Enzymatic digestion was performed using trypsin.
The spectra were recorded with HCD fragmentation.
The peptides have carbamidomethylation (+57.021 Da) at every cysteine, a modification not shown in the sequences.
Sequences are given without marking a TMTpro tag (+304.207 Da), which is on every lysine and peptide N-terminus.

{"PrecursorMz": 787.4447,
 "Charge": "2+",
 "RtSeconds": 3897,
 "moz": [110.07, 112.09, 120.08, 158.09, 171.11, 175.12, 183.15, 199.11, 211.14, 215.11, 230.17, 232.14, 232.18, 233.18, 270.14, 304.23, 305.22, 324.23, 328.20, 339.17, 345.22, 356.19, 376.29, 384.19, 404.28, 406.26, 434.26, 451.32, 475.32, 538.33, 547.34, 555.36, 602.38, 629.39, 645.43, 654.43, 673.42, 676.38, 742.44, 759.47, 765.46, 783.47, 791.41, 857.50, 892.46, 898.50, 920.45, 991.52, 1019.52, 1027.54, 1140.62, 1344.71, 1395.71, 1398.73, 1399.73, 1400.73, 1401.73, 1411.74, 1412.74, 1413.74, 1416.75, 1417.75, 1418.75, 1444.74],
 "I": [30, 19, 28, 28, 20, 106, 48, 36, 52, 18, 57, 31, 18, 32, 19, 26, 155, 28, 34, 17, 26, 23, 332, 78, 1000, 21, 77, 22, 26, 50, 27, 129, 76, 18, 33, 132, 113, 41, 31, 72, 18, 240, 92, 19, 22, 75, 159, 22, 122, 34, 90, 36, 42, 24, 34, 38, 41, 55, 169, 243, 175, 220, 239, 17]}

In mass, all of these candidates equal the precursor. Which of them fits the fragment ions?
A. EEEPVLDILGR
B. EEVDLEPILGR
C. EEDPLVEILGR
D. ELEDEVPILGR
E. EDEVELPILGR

Candidate D. Count the b and y ions that match: 5 for A, 7 for B, 5 for C, 15 for D and 7 for E.

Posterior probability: 99%
What each peak is:
m/z 783.47: y7
m/z 920.45: b5
m/z 305.22: whole tag
m/z 654.43: y6
m/z 555.36: y5
m/z 1019.52: b6
m/z 175.12: y1
m/z 791.41: b4
m/z 1140.62: y10
m/z 434.26: b1
m/z 898.50: y8
m/z 538.33: y5-NH3
m/z 676.38: b3
m/z 1027.54: y9
m/z 328.20: y3-NH3
m/z 232.14: y2
m/z 158.09: y1-NH3
m/z 324.23: int PIL
m/z 547.34: b2
m/z 345.22: y3
m/z 892.46: a5
m/z 991.52: a6
m/z 406.26: a1
m/z 112.09: immonium R-NH3
m/z 215.11: y2-NH3
m/z 765.46: y7-H2O